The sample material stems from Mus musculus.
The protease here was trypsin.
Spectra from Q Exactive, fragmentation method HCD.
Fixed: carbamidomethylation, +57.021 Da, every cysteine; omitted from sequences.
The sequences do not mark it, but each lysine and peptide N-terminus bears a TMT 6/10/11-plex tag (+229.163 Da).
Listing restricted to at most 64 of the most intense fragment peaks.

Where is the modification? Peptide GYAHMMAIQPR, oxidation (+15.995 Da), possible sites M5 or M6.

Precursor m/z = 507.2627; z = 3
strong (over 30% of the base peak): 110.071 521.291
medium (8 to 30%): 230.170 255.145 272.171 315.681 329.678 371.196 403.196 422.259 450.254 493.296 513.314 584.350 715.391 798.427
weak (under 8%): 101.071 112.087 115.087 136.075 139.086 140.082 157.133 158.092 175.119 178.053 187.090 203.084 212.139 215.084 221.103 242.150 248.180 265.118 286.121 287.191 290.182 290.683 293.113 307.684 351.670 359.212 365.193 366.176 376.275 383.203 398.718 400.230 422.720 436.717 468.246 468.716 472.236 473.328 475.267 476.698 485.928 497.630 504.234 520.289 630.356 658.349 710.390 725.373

The signal assigned to b5++ at 403.196 and y6 at 715.391 is compatible with M5 and not with M6. Site: M5. Peptide: GYAHM(+15.99)MAIQPR.

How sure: 99%
Marked peaks:
- 101.071: immonium Q
- 110.071: immonium H
- 112.087: immonium R-NH3
- 136.075: immonium Y
- 158.092: y1-NH3
- 175.119: y1
- 203.084: internal MA
- 230.170: whole tag
- 242.150: internal IQ
- 255.145: y2-NH3
- 272.171: y2
- 287.191: b1
- 329.678: b4++
- 383.203: y3-NH3
- 400.230: y3
- 403.196: b5++
- 422.259: a2
- 450.254: b2
- 468.716: b6++
- 485.928: precursor-CH4SO+++
- 493.296: a3
- 504.234: b7++
- 513.314: y4
- 521.291: b3
- 584.350: y5
- 630.356: a4
- 658.349: b4
- 715.391: y6
- 798.427: y7-CH4SO